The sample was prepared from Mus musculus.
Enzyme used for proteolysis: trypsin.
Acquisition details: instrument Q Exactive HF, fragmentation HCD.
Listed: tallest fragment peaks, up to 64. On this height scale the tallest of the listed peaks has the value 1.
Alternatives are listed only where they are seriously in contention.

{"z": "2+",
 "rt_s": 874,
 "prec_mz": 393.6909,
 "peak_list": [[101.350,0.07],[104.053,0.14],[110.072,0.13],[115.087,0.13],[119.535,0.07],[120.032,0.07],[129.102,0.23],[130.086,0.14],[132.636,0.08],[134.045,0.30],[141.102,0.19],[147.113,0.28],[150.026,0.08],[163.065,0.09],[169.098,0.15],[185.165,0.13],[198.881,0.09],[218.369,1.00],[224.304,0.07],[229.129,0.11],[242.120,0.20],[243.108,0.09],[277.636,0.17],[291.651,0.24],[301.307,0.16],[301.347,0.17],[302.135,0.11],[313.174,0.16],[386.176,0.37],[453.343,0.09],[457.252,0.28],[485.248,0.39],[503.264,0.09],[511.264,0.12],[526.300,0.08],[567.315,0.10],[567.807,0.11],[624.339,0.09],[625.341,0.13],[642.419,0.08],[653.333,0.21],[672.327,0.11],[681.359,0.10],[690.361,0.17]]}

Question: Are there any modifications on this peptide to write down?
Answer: No, none to report.

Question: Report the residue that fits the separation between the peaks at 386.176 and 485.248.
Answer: The gap comes to 99.072. The residue that fits is valine (V), residue mass 99.068.

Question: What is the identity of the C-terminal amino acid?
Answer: D = aspartate.

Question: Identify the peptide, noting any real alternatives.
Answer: GGDRVPAD, very likely, 95%

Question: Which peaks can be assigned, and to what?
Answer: y1 134.045 | b6++ 291.651 | y3 302.135 | b4 386.176 | a5 457.252 | b5 485.248 | a7 625.341 | b7 653.333 | y6 672.327

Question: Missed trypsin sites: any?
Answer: The chain stayed uncut after R4, which makes 1.

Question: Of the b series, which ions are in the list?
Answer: b4, b5, b6 and b7.

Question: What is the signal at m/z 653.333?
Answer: For m/z 653.333, the assignment is b7: the first 7 residues (GGDRVPA), charge 1+.

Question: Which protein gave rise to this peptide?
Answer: Sodium/potassium-transporting ATPase subunit alpha-2 (Atp1a2, Q6PIE5), residues 193 to 200; the same sequence is also encoded elsewhere (other genes: 2).